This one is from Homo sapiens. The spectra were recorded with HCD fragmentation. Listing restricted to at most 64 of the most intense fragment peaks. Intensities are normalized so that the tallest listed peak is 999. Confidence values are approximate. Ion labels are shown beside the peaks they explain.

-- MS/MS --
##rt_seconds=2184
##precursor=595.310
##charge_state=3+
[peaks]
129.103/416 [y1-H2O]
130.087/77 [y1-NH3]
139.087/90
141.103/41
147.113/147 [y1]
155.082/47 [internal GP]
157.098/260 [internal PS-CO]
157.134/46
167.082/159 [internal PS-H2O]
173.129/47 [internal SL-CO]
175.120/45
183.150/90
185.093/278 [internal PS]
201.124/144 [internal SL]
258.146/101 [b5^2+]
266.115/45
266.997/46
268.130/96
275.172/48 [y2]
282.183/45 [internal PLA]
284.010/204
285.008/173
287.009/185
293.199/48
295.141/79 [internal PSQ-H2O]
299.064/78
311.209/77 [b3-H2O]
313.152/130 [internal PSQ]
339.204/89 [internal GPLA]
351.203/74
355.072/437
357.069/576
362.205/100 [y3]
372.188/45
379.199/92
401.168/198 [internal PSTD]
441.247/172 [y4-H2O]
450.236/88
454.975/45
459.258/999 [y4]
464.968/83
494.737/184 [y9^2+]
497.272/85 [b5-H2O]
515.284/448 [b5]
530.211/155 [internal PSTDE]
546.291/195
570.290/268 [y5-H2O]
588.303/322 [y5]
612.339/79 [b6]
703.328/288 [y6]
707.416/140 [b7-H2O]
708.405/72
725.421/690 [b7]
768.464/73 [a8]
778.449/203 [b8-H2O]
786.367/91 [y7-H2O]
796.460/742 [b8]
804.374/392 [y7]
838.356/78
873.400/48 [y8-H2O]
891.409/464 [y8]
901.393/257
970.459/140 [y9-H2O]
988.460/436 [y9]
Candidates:
#1 KSLEGPLAPSTDEPSQK	secure
Mods: none
Species: Homo sapiens
Measured neutral mass: 1782.908 Da
Order taken from the database: K1-G5